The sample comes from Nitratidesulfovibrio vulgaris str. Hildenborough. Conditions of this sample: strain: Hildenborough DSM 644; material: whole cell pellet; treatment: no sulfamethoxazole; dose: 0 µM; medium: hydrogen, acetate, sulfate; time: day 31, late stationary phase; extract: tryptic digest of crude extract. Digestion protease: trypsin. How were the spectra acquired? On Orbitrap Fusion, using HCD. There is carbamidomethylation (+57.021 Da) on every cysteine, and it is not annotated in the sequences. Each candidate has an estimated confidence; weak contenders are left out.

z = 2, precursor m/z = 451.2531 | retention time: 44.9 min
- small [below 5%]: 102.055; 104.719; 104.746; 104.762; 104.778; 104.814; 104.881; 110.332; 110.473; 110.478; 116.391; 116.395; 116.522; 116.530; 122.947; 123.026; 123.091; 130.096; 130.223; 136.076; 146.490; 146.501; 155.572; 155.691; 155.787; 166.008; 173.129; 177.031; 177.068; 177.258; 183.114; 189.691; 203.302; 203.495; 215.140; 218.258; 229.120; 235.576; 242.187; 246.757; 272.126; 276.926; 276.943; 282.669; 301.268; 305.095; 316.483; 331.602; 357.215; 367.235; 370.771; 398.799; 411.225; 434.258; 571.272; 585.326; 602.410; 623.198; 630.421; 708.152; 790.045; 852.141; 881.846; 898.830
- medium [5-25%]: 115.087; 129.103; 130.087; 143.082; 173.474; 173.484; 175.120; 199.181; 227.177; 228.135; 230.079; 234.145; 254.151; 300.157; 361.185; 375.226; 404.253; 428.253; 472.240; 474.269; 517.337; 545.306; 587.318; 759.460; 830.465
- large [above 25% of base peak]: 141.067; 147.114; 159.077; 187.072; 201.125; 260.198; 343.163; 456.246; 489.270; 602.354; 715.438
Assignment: ADILNDIK
Reliability: 0.99
Other possibilities: none
Explained intensity: 62%; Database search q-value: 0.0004; Protein: ATP synthase subunit alpha (atpA, Q72E02); Protein positions: 469-476; Species: Nitratidesulfovibrio vulgaris; Neutral mass: 900.492 Da; Order not shown by the fragments: none
Fragment assignments: 602.35: y5, 343.16: int. LND, 260.20: y2, 489.27: y4, 715.44: y6, 187.07: b2, 159.08: a2, 456.25: int. DILN, 201.13: int. DI-28, 147.11: y1, 830.47: y7, 230.08: int. ND, 129.10: y1-18, 199.18: int. IL-28, 375.23: y3, 300.16: b3, 472.24: y4-17, 227.18: int. IL, 228.14: int. LN, 130.09: y1-17, 357.22: y3-18, 242.19: y2-18, 585.33: y5-17, 229.12: int. DI
Apparently also in the isolation window: AAELLGISK/2 at m/z 451.27, with 143.08: b2, 234.15: y2, 272.13: b3, 404.25: y4, 517.34: y5, 630.42: y6, 759.46: y7